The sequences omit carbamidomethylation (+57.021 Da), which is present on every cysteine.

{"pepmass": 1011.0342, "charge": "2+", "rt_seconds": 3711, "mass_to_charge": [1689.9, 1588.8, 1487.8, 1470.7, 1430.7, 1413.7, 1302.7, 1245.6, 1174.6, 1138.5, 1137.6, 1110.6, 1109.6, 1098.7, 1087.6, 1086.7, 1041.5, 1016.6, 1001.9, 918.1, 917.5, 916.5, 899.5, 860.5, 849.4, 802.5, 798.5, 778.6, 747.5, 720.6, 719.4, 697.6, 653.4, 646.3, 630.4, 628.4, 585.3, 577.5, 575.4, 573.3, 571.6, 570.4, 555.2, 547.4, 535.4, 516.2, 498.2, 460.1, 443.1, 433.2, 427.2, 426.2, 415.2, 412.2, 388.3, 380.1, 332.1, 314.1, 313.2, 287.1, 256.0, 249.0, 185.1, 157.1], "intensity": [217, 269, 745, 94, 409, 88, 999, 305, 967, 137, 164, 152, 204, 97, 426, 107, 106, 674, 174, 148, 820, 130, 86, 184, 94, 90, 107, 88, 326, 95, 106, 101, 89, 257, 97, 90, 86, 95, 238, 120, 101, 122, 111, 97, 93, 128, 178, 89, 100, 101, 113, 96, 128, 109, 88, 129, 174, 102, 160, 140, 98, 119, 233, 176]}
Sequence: AIFTTGQGASAVGLTAYVQR[+10.0083] (99%)
Theoretical neutral mass: 2020.0617 Da
Share of listed intensity explained: 69%
Bond coverage: 16 of 19
Protein: DNA replication licensing factor MCM2 (MCM2, P49736)
Protein positions: 543-562
Assigned peaks: 157.1: a2+, 185.1: y1+ or b2+, 313.2: y2+, 332.1: b3+, 412.2: y3+, 415.2: b4-H2O+, 433.2: b4+, 516.2: b5-H2O+, 573.3: b6-H2O+, 575.4: y4+, 628.4: y5-H2O+, 646.3: y5+, 719.4: b7+, 747.5: y6+, 860.5: y7+, 899.5: y8-H2O+, 917.5: y8+, 1001.9: p-H2O++, 1016.6: y9+, 1087.6: y10+, 1174.6: y11+, 1245.6: y12+, 1302.7: y13+, 1413.7: y14-NH3+, 1430.7: y14+, 1470.7: y15-NH3+, 1487.8: y15+, 1588.8: y16+, 1689.9: y17+

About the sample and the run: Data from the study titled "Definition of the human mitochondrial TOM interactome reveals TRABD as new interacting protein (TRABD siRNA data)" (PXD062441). Sample from Homo sapiens. Conditions of this sample: strain: HEK293 Flp-In T-REx; material: whole cell lysate; medium: SILAC DMEM high glucose with 10% dialyzed FBS; time: 72 h after siRNA transfection; silac mix: TRABD siRNA versus non-targeting siRNA. Protease: trypsin. Fragmentation: HCD; instrument: Orbitrap Ascend. Fragment masses are of low resolution, good to about 0.5 m/z.